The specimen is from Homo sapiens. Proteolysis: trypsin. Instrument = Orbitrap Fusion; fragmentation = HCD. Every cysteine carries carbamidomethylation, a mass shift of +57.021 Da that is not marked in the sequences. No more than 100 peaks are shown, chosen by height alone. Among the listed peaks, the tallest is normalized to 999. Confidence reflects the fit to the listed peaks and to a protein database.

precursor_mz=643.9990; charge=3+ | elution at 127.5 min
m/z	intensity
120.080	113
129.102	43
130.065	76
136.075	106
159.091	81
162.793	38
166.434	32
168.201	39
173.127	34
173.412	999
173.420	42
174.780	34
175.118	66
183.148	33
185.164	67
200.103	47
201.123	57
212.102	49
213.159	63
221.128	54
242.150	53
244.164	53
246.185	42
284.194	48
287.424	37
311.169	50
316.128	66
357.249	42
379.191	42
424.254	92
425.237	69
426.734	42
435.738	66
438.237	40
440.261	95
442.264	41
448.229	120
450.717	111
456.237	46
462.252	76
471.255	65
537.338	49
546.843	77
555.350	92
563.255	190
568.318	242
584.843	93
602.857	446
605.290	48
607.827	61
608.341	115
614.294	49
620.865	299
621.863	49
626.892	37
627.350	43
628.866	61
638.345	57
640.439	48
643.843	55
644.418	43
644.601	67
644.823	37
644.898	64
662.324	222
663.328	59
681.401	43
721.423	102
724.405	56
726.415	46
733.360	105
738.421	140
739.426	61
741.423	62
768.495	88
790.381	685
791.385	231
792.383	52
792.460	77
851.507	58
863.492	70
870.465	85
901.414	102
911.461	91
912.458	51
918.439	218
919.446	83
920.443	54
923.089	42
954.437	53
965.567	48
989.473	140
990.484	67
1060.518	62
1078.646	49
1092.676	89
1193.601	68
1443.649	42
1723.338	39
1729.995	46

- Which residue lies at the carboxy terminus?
  The residue is arginine (R).

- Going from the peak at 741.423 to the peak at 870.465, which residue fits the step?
  Spacing 129.042 -> glutamate (E), residue mass 129.043.

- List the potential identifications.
  * QLSLLWEAAQGAVDSWR (99%)

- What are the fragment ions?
  175.118 is y1, 448.229 is y3, 563.255 is y4, 662.324 is y5, 733.360 is y6, 790.381 is y7, 918.439 is y8, 989.473 is y9, 1060.518 is y10, 242.150 is b2, 442.264 is b4, 555.350 is b5, 741.423 is b6, 870.465 is b7, 901.414 is y8-NH3, 450.717 is y8-H2O++, 311.169 is b3-H2O, 424.254 is b4-H2O, 425.237 is b4-NH3, 537.338 is b5-H2O, 724.405 is b6-NH3, 159.091 is imm. W, 663.328 is y5 iso1, 791.385 is y7 iso1, 792.383 is y7 iso2, 919.446 is y8 iso1, 920.443 is y8 iso2, 990.484 is y9 iso1

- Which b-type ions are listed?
  b2, b4, b5, b6 and b7.